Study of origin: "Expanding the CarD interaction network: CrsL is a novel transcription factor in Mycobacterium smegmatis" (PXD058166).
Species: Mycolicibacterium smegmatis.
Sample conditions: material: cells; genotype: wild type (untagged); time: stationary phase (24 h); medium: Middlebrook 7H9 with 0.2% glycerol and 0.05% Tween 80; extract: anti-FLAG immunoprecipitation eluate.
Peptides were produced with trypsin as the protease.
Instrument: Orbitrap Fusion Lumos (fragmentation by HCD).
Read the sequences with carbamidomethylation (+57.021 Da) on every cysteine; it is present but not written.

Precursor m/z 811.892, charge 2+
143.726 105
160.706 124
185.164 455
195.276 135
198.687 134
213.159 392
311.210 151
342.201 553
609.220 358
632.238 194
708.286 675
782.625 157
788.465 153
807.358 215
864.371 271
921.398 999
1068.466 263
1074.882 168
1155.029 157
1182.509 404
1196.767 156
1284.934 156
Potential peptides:
- VLEVNFGGVVNCCR: 99%
Mods: only the fixed ones
Backbone bonds with an ion: 9 of 13
Source protein: Short-chain dehydrogenase/reductase SDR (ephD, I7G4S9)
Position in protein: 414-427
Measured neutral mass: 1621.769 Da
Peak assignments: 185.164 -> a2+, 213.159 -> b2+, 342.201 -> b3+, 609.220 -> y4+, 708.286 -> y5+, 807.358 -> y6+, 864.371 -> y7+, 921.398 -> y8+, 1068.466 -> y9+, 1182.509 -> y10+